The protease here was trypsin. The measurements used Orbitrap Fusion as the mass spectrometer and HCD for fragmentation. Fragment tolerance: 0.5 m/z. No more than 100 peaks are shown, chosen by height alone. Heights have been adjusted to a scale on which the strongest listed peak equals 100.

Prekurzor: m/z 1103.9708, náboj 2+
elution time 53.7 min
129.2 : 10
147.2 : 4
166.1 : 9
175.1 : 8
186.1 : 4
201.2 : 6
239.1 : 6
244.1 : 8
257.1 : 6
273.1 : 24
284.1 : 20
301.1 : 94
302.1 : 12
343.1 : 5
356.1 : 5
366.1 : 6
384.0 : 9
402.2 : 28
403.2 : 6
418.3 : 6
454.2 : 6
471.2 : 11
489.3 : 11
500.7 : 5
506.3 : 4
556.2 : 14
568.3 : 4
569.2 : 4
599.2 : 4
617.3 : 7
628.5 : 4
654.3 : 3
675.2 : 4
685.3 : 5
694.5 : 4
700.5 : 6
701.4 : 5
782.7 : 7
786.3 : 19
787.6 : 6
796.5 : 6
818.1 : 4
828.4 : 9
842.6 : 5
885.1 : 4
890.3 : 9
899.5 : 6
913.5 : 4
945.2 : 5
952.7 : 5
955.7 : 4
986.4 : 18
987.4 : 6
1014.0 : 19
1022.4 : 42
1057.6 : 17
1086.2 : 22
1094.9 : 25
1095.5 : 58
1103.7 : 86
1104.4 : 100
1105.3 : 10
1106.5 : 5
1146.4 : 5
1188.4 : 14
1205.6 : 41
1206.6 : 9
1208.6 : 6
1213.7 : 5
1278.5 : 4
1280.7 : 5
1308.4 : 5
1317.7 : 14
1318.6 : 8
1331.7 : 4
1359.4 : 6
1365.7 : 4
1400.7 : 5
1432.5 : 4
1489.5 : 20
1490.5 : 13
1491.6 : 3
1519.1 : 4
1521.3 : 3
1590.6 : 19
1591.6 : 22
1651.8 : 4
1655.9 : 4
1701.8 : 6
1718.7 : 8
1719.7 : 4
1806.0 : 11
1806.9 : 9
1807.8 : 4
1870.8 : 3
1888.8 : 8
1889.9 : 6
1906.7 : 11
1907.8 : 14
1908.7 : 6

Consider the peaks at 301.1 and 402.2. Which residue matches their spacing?
The interval measures 101.1 and matches threonine (T), residue mass 101.0.

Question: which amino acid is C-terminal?
Arginine, symbol R.

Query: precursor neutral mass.
2205.927 Da, from (m/z − 1.00728) × 2.

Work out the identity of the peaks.
175.1: y1 +R, 556.2: y4 +YMS, 685.3: y5 +E, 786.3: y6 +T, 899.5: y7 +L, 986.4: y8 +S, 1057.6: y9 +A, 1188.4: y10 +M, 1317.7: y11 +E, 1432.5: y12 +D, 1489.5: y13 +G, 1590.6: y14 +T, 1718.7: y15 +Q, 1906.7: y17 +TS, 1022.4: y18²⁺ +H, 301.1: b2 +YH, 402.2: b3 +T, 489.3: b4 +S, 617.3: b5 +Q, 890.3: b8 +TGD, 1308.4: b12, 1651.8: b15 +LTE, 244.1: y2-H2O, 1701.8: y15-NH3, 1888.8: y17-H2O, 284.1: b2-NH3, 384.0: b3-H2O, 471.2: b4-H2O, 599.2: b5-H2O, 273.1: a2, 1094.9: p-H2O²⁺, 403.2: b3 isotope, 987.4: y8 isotope, 1318.6: y11 isotope, 1490.5: y13 isotope, 1591.6: y14 isotope, 1719.7: y15 isotope, 1907.8: y17 isotope

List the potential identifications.
YHTSQTGDEMASLTEYMSR
Confidence in the match: 99%

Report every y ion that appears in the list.
y1, y4, y5, y6, y7, y8, y9, y10, y11, y12, y13, y14, y15, y17 and y18.

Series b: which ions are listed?
b2, b3, b4, b5, b8, b12 and b15.